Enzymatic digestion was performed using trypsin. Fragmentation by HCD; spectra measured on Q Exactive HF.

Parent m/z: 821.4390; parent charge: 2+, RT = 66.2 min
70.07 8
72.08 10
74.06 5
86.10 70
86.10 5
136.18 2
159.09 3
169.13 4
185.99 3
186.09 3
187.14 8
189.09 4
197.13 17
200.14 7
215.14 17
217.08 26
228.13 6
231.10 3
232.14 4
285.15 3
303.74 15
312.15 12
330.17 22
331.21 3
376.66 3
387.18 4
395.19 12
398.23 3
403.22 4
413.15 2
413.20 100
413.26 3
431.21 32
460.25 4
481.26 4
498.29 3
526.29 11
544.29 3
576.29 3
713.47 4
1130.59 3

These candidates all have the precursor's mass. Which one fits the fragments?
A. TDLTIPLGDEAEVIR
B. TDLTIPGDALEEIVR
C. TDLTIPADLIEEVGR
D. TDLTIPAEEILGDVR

Best fit: C

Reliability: 99%
Interpreted peaks:
P immonium: 70.07
V immonium: 72.08
a1: 74.06
L/I immonium: 86.10
LT-CO internal: 187.14
a2: 189.09
LT-H2O internal: 197.13
LT internal: 215.14
b2: 217.08
y2: 232.14
b3-H2O: 312.15
b3: 330.17
y3: 331.21
a4: 403.22
b4-H2O: 413.20
b4: 431.21
y4: 460.25
b5-H2O: 526.29
b5: 544.29